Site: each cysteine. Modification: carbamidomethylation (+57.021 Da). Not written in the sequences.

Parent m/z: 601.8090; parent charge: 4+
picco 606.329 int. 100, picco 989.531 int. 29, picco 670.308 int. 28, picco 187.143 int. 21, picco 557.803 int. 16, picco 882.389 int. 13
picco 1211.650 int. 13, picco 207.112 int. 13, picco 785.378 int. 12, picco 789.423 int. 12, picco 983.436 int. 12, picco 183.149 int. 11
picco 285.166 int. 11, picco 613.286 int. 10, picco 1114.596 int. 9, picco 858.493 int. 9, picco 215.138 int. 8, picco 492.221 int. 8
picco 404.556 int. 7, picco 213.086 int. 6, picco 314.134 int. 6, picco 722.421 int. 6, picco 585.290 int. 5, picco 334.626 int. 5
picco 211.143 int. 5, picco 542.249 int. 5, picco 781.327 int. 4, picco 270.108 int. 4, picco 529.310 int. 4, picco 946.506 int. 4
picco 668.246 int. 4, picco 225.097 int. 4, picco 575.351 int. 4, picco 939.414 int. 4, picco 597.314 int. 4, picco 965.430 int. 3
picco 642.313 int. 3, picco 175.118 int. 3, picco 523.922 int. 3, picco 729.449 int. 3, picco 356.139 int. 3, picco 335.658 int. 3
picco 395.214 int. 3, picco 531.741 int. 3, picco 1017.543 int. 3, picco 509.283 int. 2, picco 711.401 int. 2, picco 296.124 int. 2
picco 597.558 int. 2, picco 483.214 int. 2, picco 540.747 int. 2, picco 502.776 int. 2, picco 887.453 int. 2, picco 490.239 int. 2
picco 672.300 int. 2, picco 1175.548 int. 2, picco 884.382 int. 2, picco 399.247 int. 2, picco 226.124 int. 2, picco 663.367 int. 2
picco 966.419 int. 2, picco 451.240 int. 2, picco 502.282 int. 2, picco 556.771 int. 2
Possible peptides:
1. RQPCAGPDTPIPPASHFSLSLR: 0.99
Formula: C105H166N32O31S
Theoretical neutral mass: 2403.2117 Da
Precursor mass error: -2.0 ppm
Explained intensity: 66%
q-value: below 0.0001
Protein: Inositol polyphosphate 5-phosphatase K (INPP5K, Q9BT40)
Protein positions: 277-298
Measured neutral mass: 2403.207 Da
Order taken from the database: R1-Q2, P3-C4, P7-D8, S15-H16, S18-L21
Identified fragments: 175.12 is y_1, 183.15 is int PI-CO, 211.14 is int PI, 213.09 is int PD, 225.10 is int SH, 270.11 is int GPD, 285.17 is b_2, 296.12 is int PDT-H2O, 314.13 is int PDT, 335.66 is b_6++, 404.56 is y_11+++, 483.21 is b_9-H2O++, 490.24 is int PPASH, 492.22 is b_9++, 531.74 is b_10-H2O++, 540.75 is b_10++, 542.25 is b_4, 557.80 is y_10++, 575.35 is y_5, 585.29 is a_5, 597.56 is parent-NH3++++, 606.33 is y_11++, 613.29 is b_5, 642.31 is a_6, 670.31 is b_6, 711.40 is y_13++, 722.42 is y_6, 882.39 is b_8, 946.51 is y_8, 965.43 is b_9-H2O, 983.44 is b_9, 1017.54 is y_9, 1114.60 is y_10, 1211.65 is y_11

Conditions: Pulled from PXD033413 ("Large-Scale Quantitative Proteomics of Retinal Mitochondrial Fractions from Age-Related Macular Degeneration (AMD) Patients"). Sample organism: Homo sapiens. The sample: material: retinal pigment epithelium, organelle-enriched fraction; clinical group: no AMD (Minnesota Grading System stage 1). Proteins were proteolysed with trypsin. The mass spectrometer used for acquisition was Orbitrap Fusion Lumos.